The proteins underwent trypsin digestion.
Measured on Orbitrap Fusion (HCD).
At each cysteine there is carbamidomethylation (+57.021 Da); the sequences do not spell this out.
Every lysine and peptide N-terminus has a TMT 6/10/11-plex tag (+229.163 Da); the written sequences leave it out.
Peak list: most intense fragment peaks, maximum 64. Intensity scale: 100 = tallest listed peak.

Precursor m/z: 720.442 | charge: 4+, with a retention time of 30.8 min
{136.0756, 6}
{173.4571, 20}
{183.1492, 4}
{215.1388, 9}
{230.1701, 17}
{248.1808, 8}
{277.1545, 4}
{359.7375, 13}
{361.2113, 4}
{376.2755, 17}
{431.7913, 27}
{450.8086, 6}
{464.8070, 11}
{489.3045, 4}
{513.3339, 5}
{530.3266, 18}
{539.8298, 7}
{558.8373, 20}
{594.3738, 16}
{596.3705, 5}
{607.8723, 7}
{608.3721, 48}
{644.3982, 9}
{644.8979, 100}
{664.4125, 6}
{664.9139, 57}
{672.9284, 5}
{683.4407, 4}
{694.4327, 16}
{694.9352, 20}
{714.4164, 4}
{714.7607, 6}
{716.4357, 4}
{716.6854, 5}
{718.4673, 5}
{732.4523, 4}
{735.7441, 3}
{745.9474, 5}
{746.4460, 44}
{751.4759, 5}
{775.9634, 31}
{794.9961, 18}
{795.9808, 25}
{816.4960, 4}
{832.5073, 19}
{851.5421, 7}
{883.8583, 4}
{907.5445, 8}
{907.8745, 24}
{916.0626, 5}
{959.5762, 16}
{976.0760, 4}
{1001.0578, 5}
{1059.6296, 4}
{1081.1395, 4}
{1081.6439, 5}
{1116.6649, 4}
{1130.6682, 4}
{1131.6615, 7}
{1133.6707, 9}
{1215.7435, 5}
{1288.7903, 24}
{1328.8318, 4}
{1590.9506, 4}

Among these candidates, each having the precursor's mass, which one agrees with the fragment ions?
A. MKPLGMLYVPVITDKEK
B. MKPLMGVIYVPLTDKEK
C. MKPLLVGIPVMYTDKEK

(B)
Matched b and y ions per candidate: 15 for A, 26 for B and 10 for C.

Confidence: 99%
Assigned peaks: 376.2755 = y1+ | 431.7913 = y3++ | 489.3045 = y4++ | 539.8298 = y5++ | 596.3705 = y6++ | 1288.7903 = y7+ | 644.8979 = y7++ | 694.4327 = y8++ | 775.9634 = y9++ | 832.5073 = y10++ | 976.0760 = y13++ | 1081.1395 = y15++ | 361.2113 = b1+ | 718.4673 = b2+ | 359.7375 = b2++ | 464.8070 = b4++ | 530.3266 = b5++ | 1116.6649 = b6+ | 558.8373 = b6++ | 1215.7435 = b7+ | 608.3721 = b7++ | 1328.8318 = b8+ | 664.9139 = b8++ | 746.4460 = b9++ | 1590.9506 = b10+ | 795.9808 = b10++ | 215.1388 = LT internal | 277.1545 = IY internal | 136.0756 = imm Y | 230.1701 = tag ion | 694.9352 = y8++ isotope | 1081.6439 = y15++ isotope